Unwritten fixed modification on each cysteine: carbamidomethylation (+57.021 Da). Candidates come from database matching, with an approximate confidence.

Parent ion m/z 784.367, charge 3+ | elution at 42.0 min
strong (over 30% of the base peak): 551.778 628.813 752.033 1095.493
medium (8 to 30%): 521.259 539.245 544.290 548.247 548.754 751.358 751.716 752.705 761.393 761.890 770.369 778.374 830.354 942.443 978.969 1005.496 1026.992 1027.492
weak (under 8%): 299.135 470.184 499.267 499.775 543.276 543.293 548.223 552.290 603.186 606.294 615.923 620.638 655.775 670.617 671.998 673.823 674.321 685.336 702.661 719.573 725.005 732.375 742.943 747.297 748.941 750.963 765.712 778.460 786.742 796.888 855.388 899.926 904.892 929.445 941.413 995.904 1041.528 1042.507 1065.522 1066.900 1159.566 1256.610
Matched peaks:
mz,ion
1005.496,y8
551.778,y9 2+ +P
1159.566,y10 +G
1256.610,y11 +P
628.813,y11 2+
761.393,y14 2+ +PPA
1026.992,y18 2+
299.135,b4
830.354,b8
1095.493,b11 +PPA
548.247,b11 2+
673.823,b14 2+ +PGP
732.375,b8-H3PO4
499.267,b11-H3PO4 2+
539.245,b11-H2O 2+
751.716,parent-H3PO4 3+
778.374,parent-H2O 3+
674.321,b14 2+ M+1
761.890,y14 2+ M+1
1027.492,y18 2+ M+1
Putative IDs:
- GPGSPPRT[Phospho]PPAPGPPSFEEQLR | fair, 80%
- GPGS[Phospho]PPRTPPAPGPPSFEEQLR | speculative, 5%
The peaks do not settle the modification site.

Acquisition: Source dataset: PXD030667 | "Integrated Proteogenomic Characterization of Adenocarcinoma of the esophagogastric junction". Taxonomy: Homo sapiens. Proteins were proteolysed with trypsin. The experiment used autoflex as its mass spectrometer.